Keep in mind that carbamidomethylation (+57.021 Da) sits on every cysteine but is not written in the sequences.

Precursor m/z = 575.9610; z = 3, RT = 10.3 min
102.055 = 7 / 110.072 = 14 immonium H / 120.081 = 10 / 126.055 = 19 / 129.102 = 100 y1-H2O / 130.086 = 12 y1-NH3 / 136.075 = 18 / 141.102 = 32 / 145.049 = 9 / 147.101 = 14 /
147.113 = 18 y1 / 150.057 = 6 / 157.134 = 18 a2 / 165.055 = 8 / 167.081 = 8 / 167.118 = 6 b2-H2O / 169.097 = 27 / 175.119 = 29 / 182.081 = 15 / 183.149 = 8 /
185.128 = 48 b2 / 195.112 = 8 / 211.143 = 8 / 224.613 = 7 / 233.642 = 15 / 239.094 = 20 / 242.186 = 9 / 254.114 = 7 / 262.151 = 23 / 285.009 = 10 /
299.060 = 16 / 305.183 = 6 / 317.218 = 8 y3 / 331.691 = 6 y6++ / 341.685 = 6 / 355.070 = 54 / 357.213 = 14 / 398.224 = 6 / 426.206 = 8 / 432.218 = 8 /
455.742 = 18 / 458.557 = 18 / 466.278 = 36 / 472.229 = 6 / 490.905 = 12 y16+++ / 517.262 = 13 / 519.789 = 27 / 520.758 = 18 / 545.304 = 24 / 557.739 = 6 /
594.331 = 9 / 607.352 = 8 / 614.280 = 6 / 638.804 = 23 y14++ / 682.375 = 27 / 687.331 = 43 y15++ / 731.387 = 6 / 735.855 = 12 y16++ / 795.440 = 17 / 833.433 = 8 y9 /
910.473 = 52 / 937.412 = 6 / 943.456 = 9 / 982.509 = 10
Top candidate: LAAPPPSSGDGGGHAHGLK (prob. 90%)
PTMs: none
Formula: C74H116N24O24
Precursor error: +1.0 ppm
Intensity explained: 30%
Species: Chlamydomonas reinhardtii
Observed mass: 1724.861 Da
Residues whose order the peaks leave open: L1-A2, P6-D10, H14-H16, G17-L18
Likely also present: LKDLHLQER, 2+, precursor 576.33. Ions: y1 175.12, b2 242.19, b3 357.21, y3 432.22, y4 545.30, b5 607.35, y7 910.47

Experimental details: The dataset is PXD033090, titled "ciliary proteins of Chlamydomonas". In terms of species, the sample is from Chlamydomonas reinhardtii. Sample conditions: strain: 21gr (CC-1690, mt+); genotype: wild type; material: cilia. The protease here was trypsin. Data were collected with HCD fragmentation on Q Exactive HF.